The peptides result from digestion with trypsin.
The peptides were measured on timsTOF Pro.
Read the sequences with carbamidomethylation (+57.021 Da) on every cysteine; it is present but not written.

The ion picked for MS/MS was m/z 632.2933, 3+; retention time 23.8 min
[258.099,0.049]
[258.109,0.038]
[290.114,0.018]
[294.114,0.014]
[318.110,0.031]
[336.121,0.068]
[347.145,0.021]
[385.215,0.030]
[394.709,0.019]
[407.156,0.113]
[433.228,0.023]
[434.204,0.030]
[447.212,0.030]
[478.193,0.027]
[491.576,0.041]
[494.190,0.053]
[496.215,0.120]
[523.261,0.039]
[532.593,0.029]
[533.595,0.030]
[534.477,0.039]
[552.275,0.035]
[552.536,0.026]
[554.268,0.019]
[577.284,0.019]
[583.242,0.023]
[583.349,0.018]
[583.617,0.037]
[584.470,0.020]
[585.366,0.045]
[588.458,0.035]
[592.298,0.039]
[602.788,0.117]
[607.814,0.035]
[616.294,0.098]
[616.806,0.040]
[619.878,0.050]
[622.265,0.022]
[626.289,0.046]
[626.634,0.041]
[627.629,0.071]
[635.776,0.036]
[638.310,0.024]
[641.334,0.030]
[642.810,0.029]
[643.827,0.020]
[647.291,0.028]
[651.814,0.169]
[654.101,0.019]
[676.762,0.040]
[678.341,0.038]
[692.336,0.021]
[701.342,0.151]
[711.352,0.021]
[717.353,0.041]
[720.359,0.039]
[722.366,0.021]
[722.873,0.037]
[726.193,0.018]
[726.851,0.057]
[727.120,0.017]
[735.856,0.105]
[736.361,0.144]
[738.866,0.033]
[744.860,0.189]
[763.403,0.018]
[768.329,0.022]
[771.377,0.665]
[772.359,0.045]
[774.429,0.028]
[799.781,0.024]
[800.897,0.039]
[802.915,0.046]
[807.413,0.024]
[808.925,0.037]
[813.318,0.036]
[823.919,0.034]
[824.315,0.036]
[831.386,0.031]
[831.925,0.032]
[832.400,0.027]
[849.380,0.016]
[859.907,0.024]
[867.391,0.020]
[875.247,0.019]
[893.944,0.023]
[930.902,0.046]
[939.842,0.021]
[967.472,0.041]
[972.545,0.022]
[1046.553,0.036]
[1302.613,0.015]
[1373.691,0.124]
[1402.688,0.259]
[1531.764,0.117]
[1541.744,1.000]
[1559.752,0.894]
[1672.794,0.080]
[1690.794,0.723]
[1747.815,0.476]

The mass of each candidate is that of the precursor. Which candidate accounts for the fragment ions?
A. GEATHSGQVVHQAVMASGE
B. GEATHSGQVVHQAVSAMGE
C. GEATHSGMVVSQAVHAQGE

B; GEATHSGQVVHQAVSAMGE. Matched b and y fragment ions: 14 for A, 17 for B and 6 for C.

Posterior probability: 0.99
Interpreted peaks: 258.109: b3; 290.114: SAM internal; 318.110: y3-H2O; 336.121: y3; 407.156: y4; 434.204: b9++; 494.190: y5; 496.215: b5; 583.242: b6; 616.294: b12++; 622.265: b7-H2O; 626.289: precursor-H2O+++; 642.810: b13-H2O++; 651.814: b13++; 692.336: b14-H2O++; 701.342: b14++; 735.856: b15-H2O++; 736.361: b15-NH3++; 744.860: b15++; 768.329: b8; 771.377: b16-H2O++; 849.380: b9-H2O; 867.391: b9; 1302.613: b13; 1531.764: a16; 1541.744: b16-H2O; 1559.752: b16; 1672.794: b17-H2O; 1690.794: b17; 1747.815: b18